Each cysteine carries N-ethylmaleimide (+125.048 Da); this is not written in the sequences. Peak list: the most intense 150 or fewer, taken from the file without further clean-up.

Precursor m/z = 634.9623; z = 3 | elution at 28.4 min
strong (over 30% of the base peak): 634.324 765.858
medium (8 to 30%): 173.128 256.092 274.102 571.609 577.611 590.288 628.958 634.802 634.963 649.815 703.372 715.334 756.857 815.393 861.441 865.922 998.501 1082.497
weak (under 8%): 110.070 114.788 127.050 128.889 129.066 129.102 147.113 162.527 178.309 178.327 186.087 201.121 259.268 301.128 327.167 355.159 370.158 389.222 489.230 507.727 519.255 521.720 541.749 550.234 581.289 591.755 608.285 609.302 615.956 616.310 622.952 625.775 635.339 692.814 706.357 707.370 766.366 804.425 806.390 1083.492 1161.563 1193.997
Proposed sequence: GDTVTMHYHGTLASNGNK
Posterior probability: 0.99
Bonds covered: 14 of 17; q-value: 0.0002; Observed mass: 1901.865 Da; Order not fixed by the main ion series: S14-N17
Annotation:
mz,ion
147.113,y1
519.255,y5
590.288,y6
703.372,y7
804.425,y8
861.441,y9
998.501,y10
1161.563,y11
581.289,y11++
649.815,y12++
715.334,y13++
765.858,y14++
815.393,y15++
865.922,y16++
577.611,y16+++
615.956,y17+++
274.102,b3
521.720,b9++
550.234,b10++
692.814,b13++
129.102,y1-H2O
756.857,y14-H2O++
806.390,y15-H2O++
256.092,b3-H2O
355.159,b4-H2O
591.755,b11-H2O++
628.958,precursor-H2O+++
634.963,precursor+++
173.128,int(TV-CO)
201.121,int(TV)
301.128,int(HY)
110.070,immonium H
766.366,y14++ iso1

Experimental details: Species in the dataset: Yarrowia lipolytica and Rhodotorula toruloides. Experimental condition: strain: IFO0880; material: cells; method: label-free data-dependent acquisition, Orbitrap Fusion Lumos. The protease here was trypsin. Acquired with HCD fragmentation.